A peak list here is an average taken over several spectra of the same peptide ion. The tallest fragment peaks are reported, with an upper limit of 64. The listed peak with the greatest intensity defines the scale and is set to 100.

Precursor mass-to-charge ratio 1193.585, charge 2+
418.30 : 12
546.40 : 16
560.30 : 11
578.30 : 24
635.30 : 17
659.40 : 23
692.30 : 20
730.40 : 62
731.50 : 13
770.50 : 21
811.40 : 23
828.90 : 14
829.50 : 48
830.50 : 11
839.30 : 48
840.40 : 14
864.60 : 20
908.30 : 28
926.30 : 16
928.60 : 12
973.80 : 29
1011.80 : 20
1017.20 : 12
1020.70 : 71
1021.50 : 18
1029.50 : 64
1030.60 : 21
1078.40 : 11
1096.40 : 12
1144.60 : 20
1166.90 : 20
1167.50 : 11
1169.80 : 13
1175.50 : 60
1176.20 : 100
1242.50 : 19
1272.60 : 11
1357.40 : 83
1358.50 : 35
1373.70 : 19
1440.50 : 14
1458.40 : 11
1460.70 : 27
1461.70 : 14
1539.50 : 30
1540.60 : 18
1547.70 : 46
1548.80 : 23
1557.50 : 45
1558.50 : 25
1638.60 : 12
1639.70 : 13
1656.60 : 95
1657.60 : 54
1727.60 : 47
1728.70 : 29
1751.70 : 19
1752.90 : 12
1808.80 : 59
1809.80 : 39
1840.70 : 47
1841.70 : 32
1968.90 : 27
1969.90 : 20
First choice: Q[Gln->pyro-Glu]QNSHGGFSSTQDTVVALQALSK, probability 99%
PTMs: cyclisation to pyroglutamate on Q1 | Molecular formula: C101H160N30O37 | Cleavages seen: 17 of 22 | Source protein: Alpha-1-macroglobulin (A1m, Q63041) | Residues: 1264-1286 | Taxon: Rattus norvegicus | Residues whose order the peaks leave open: Q1-N3, S4-H5, L21-K23
Peak identities: b16 1656.60 | b13 1357.40 | b20²⁺ 1020.70 | y10 1029.50 | y7 730.40 | y18 1808.80 | b16 13C 1657.60 | b8 839.30 | y8 829.50 | b17 1727.60 | b18 1840.70 | y15 1547.70 | b15 1557.50 | y18 13C 1809.80 | b13 13C 1358.50 | b18 13C 1841.70 | b15-H2O 1539.50 | b17 13C 1728.70 | b9-H2O 908.30 | b19 1968.90 | y14 1460.70 | b15 13C 1558.50 | b5 578.30 | y6 659.40 | y15 13C 1548.80 | y8-H2O 811.40 | y10 13C 1030.60 | b7 692.30 | y11 1144.60 | b19 13C 1969.90 | b12 1242.50 | y17 1751.70 | y13 1373.70 | b15-H2O 13C 1540.60 | b6 635.30 | b9 926.30 | y5 546.40 | y14 13C 1461.70 | b14-H2O 1440.50 | b16²⁺ 828.90 | b8 13C 840.40 | y7 13C 731.50 | y4 418.30 | y20²⁺ 1017.20 | b11-H2O 1096.40 | y9 928.60 | b16-H2O 1638.60 | b14 1458.40 | y12 1272.60 | y8 13C 830.50

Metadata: Source species: Rattus norvegicus. For these spectra the fragmentation method was CID. Expect fragment mass errors of up to 0.5 m/z.